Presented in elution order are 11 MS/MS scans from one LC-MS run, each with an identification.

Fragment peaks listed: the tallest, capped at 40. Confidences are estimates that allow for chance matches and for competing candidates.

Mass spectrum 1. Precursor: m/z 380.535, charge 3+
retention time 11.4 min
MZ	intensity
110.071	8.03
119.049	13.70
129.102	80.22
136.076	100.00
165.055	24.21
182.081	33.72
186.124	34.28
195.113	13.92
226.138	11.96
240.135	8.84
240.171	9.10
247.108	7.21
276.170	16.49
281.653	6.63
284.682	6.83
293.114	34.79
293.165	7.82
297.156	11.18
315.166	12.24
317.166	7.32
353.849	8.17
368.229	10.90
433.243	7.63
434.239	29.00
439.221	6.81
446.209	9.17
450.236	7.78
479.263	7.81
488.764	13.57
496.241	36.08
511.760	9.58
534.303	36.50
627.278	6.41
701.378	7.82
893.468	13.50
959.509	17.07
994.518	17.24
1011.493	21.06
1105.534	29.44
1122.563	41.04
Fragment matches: 182.081 [y1]; 439.221 [y3]; 496.241 [y4]; 627.278 [y5]; 1011.493 [y8]; 129.102 [b2^2]; 701.378 [b6]; 293.114 [y2-H2O]; 240.171 [b2-NH3]; 368.229 [b3-NH3]; 186.124 [internal GK]; 297.156 [internal GKE-H2O]; 315.166 [internal GKE]; 317.166 [internal MGK]; 446.209 [internal MGKE]; 136.076 [Y immonium]
Top candidate: KKQQMGKEY
Chance of being right: 0.99
Intensity explained: 54%

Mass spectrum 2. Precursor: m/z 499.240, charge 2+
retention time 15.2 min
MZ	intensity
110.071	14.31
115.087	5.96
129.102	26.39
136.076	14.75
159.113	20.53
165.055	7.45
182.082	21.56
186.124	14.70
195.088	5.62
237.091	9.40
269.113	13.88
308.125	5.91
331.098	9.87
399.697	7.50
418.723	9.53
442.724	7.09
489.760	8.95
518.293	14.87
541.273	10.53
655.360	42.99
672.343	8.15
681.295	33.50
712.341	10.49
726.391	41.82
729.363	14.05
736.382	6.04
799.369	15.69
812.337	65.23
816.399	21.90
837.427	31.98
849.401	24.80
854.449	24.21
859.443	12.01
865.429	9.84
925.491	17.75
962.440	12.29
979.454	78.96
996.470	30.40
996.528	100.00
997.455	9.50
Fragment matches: 182.082 [y1]; 269.113 [y2]; 672.343 [b6]; 729.363 [b7]; 816.399 [b8]; 308.125 [y3-H2O]; 712.341 [b7-NH3]; 799.369 [b8-NH3]; 399.697 [b8-H2O^2]; 136.076 [Y immonium]
Top candidate: QQRTSAGSY
Chance of being right: 0.90
Intensity explained: 16%
Likely co-fragmented peptide: AAQAHTREL, charge 2, m/z 498.77; its peaks: 518.293 [y4]; 726.391 [y6]; 736.382 [b7]; 854.449 [y7]; 865.429 [b8]; 925.491 [y8]

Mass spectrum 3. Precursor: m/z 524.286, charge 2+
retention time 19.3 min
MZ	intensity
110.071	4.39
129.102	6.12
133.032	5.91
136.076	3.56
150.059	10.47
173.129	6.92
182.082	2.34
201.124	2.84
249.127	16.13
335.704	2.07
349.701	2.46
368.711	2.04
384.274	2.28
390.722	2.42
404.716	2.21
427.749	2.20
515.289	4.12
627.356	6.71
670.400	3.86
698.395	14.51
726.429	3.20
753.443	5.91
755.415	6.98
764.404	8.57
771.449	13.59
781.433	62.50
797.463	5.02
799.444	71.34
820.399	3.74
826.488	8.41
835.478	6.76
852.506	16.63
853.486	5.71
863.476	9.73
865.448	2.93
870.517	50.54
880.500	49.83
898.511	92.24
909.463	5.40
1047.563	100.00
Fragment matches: 150.059 [y1]; 249.127 [y2]; 820.399 [y7]; 384.274 [b3]; 627.356 [b5]; 698.395 [b6]; 349.701 [b6^2]; 799.444 [b7]; 898.511 [b8]; 781.433 [b7-H2O]; 880.500 [b8-H2O]; 670.400 [a6]; 771.449 [a7]; 870.517 [a8]; 1047.563 [prec]; 173.129 [internal TV-CO]; 201.124 [internal TV]
Top candidate: VKRENATVM
Chance of being right: 0.99
Intensity explained: 81%

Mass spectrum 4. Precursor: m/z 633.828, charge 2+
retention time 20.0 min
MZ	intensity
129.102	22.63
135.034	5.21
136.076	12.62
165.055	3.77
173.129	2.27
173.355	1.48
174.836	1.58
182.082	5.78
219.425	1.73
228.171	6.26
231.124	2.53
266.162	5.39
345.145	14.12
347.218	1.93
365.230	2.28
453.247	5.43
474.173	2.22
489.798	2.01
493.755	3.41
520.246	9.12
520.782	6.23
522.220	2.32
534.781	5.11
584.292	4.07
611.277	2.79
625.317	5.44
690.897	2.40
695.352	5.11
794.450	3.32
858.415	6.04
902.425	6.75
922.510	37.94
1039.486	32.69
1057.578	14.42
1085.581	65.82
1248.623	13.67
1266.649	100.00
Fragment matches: 182.082 [y1]; 345.145 [y2]; 902.425 [y7]; 1039.486 [y8]; 520.246 [y8^2]; 584.292 [y9^2]; 228.171 [b2]; 365.230 [b3]; 794.450 [b7]; 922.510 [b8]; 1085.581 [b9]; 347.218 [b3-H2O]; 453.247 [b8-NH3^2]; 534.781 [b9-NH3^2]; 1057.578 [a9]; 625.317 [prec-NH3^2]; 1266.649 [prec]; 266.162 [internal KH]; 522.220 [internal TEQY]; 136.076 [Y immonium]
Top candidate: VKHKATEQYY
Chance of being right: 0.99
Intensity explained: 80%

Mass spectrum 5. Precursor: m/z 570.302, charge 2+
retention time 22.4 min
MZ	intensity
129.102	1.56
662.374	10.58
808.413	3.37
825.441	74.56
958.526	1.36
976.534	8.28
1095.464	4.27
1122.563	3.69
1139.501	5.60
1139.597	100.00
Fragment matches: 825.441 [y6]; 958.526 [b8]; 808.413 [y6-NH3]; 1139.597 [prec]
Top candidate: AKDPRYARY
Chance of being right: 0.90
Intensity explained: 84%

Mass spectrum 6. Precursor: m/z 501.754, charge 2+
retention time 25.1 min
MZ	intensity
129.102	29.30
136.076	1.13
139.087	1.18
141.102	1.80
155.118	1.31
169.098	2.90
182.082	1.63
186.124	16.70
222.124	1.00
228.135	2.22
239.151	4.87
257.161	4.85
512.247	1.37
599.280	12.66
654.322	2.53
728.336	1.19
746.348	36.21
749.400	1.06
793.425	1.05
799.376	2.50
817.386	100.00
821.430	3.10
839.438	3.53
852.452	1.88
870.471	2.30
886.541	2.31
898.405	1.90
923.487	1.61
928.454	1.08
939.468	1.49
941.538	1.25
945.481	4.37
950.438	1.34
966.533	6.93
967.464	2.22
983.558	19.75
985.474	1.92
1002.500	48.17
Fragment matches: 182.082 [y1]; 512.247 [y4]; 599.280 [y5]; 746.348 [y6]; 817.386 [y7]; 945.481 [y8]; 186.124 [b2]; 257.161 [b3]; 821.430 [b8]; 728.336 [y6-H2O]; 799.376 [y7-H2O]; 928.454 [y8-NH3]; 169.098 [b2-NH3]; 239.151 [b3-H2O]; 1002.500 [prec]; 136.076 [Y immonium]
Top candidate: GKAFSRSSY
Chance of being right: 0.99
Intensity explained: 73%

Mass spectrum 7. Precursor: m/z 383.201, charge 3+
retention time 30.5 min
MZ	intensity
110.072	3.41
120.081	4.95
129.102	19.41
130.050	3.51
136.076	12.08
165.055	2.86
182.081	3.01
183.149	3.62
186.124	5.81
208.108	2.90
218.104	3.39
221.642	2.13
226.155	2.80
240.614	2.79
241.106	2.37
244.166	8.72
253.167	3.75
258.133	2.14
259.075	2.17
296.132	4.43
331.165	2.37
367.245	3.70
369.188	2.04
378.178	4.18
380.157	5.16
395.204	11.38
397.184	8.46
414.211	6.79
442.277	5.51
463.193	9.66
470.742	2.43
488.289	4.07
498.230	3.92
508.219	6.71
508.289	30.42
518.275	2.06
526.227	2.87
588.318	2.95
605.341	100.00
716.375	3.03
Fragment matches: 182.081 [y1]; 395.204 [y3]; 508.289 [y4]; 605.341 [y5]; 186.124 [b2]; 414.211 [b4]; 378.178 [y3-NH3]; 588.318 [y5-NH3]; 716.375 [y6-H2O]; 397.184 [b4-NH3]; 526.227 [b5-NH3]; 367.245 [internal PLR]; 136.076 [Y immonium]
Top candidate: GKNNEPLRGY
Chance of being right: 0.99
Intensity explained: 62%

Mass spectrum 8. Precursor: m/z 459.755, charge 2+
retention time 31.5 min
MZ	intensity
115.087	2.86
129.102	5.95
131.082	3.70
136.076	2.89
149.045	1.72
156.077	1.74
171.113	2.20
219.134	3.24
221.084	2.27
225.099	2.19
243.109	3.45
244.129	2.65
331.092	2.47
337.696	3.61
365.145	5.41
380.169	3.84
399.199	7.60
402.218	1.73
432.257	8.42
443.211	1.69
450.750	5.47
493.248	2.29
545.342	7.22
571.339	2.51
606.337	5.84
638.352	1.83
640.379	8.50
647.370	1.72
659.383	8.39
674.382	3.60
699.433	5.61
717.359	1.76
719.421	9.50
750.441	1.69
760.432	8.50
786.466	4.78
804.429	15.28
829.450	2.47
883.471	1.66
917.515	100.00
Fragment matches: 432.257 [y4]; 545.342 [y5]; 659.383 [y6]; 760.432 [y7]; 829.450 [b8]; 171.113 [y2-H2O]; 131.082 [a2]; 450.750 [prec-H2O^2]
Top candidate: SATNLSRVA
Chance of being right: 0.99
Intensity explained: 17%

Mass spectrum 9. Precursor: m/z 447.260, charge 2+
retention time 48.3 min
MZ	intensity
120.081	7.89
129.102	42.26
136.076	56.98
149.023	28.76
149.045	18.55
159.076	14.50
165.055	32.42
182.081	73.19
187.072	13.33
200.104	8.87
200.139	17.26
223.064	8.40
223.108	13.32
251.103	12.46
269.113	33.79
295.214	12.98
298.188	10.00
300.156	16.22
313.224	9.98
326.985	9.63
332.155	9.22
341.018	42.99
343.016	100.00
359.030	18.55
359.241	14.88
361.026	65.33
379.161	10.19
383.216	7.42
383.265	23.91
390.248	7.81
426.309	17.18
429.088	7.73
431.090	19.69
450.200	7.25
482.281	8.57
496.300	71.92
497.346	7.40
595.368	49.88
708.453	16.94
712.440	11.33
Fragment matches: 182.081 [y1]; 269.113 [y2]; 200.139 [b2]; 313.224 [b3]; 426.309 [b4]; 497.346 [b5]; 712.440 [b7]; 251.103 [y2-H2O]; 379.161 [y3-H2O]; 450.200 [y4-H2O]; 295.214 [b3-H2O]; 136.076 [Y immonium]
Top candidate: AKLLAQSY
Chance of being right: 0.99
Intensity explained: 28%
Likely co-fragmented peptide: DALVHARL, charge 2, m/z 447.76; its peaks: 187.072 [b2]; 300.156 [b3]; 359.241 [y3]; 496.300 [y4]; 595.368 [y5]; 708.453 [y6]

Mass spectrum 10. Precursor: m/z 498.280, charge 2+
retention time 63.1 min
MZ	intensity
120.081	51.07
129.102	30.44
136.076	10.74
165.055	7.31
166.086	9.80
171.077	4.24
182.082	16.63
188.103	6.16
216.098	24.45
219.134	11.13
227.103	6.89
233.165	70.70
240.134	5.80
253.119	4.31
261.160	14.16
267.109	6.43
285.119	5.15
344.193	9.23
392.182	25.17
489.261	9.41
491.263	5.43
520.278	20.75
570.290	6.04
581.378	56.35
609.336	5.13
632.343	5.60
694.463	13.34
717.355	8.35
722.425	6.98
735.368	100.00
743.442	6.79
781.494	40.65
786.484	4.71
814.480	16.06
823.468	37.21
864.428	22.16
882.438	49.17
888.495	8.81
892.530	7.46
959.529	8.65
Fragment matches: 182.082 [y1]; 253.119 [y2]; 609.336 [y5]; 722.425 [y6]; 823.468 [y7]; 743.442 [b7]; 814.480 [b8]; 786.484 [a8]; 136.076 [Y immonium]
Top candidate: ATTLRLSAY
Chance of being right: 0.90
Intensity explained: 14%
Likely co-fragmented peptide: IFSQKPEF, charge 2, m/z 498.26; its peaks: 166.086 [y1]; 261.160 [b2]; 392.182 [y3]; 520.278 [y4]; 735.368 [y6]; 882.438 [y7]

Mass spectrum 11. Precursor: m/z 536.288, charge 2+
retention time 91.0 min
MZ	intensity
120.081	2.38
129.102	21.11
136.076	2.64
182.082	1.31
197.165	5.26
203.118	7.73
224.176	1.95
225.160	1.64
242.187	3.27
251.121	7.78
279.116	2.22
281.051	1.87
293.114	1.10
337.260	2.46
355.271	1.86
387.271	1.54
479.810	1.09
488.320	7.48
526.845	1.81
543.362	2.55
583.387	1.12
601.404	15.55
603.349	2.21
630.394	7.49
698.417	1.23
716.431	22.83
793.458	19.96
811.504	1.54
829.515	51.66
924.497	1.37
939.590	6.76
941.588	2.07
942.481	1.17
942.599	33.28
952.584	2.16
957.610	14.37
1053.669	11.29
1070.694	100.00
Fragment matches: 387.271 [y3]; 543.362 [y5]; 630.394 [y6]; 793.458 [y7]; 924.497 [y8]; 279.116 [b2]; 251.121 [a2]; 120.081 [F immonium]; 136.076 [Y immonium]
Top candidate: FMYSGVLRV
Chance of being right: 0.90
Intensity explained: 13%
Likely co-fragmented peptide: KILDLTRVL, charge 2, m/z 535.85; its peaks: 242.187 [b2]; 355.271 [b3]; 488.320 [y4]; 601.404 [y5]; 716.431 [y6]; 829.515 [y7]; 942.599 [y8]

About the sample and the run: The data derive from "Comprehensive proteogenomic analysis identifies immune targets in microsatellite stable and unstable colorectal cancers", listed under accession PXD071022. Sampled organism(s): Homo sapiens. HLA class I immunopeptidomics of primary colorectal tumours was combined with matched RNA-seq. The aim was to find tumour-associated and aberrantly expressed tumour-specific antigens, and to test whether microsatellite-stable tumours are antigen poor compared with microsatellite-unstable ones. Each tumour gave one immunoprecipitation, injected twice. Experimental condition: material: primary tumor tissue (colon); clinical group: colorectal adenocarcinoma; extract: HLA class I peptides (W6/32 immunoprecipitation). There was no protease digestion in this experiment. Analysis was carried out on Orbitrap Ascend.